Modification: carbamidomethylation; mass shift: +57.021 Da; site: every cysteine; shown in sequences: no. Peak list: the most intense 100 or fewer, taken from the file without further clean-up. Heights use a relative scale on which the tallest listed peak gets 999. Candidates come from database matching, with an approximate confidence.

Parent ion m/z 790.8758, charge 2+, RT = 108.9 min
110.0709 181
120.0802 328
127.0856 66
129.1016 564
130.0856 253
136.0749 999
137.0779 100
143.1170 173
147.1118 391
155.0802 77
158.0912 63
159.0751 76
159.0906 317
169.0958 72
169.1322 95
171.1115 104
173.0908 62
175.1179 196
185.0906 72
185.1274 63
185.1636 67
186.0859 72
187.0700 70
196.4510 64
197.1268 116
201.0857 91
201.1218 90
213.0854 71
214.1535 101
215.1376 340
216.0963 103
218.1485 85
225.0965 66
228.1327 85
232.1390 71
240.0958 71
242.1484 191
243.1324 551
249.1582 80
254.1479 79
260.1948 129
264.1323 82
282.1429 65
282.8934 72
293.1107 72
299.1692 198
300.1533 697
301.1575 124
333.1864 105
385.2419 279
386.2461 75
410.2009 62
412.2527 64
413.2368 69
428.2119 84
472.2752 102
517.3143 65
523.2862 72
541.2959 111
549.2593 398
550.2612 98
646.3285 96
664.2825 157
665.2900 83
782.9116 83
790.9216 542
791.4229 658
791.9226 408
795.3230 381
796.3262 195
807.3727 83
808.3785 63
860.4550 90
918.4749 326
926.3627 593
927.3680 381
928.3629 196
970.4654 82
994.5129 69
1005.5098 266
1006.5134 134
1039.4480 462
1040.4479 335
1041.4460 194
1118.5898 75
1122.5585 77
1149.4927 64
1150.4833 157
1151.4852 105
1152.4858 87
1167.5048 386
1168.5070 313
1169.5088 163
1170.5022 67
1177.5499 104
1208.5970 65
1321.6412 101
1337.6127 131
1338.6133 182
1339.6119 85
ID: IEGIQLMMDSETGR selected as M+1 - 90%; or GEWGQYTLWQQGK - 5%
More than one peptide fits the precursor and some of the fragments.
Modified residues: none | Calculated monoisotopic mass: 1578.7382 Da | Explained intensity: 47% | Bonds covered: 11 of 13 | Observed mass: 1579.737 Da (M+1 peak)
Fragment annotation for the first candidate: y(1)-NH3 158.0912, y(1) 175.1179, a(2) 215.1376, y(2) 232.1390, b(2) 243.1324, b(3)-H2O 282.1429, GIQ internal 299.1692, b(3) 300.1533, b(3)+i 301.1575, y(3) 333.1864, a(4) 385.2419, a(4)+i 386.2461, GIQL internal 412.2527, b(4) 413.2368, EGIQ internal 428.2119, b(5)-H2O 523.2862, b(5) 541.2959, y(5) 549.2593, y(5)+i 550.2612, y(6) 664.2825, y(6)+i 665.2900, y(7) 795.3230, y(7)+i 796.3262, y(8) 926.3627, y(8)+i 927.3680, y(8)+2i 928.3629, y(9) 1039.4480, y(9)+i 1040.4479, y(9)+2i 1041.4460, y(10)-H2O 1149.4927, y(10)-NH3 1150.4833, y(10)-NH3+i 1151.4852, y(10)-NH3+2i 1152.4858, y(10) 1167.5048, y(10)+i 1168.5070, y(10)+2i 1169.5088, y(10)+3i 1170.5022, y(12) 1337.6127, y(12)+i 1338.6133, y(12)+2i 1339.6119

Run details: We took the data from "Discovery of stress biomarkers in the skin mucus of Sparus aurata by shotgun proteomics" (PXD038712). organism=Sparus aurata. Conditions of this sample: material: skin mucus; treatment: hypoxia. Proteins were cut into peptides with trypsin. The measurements were made on Q Exactive.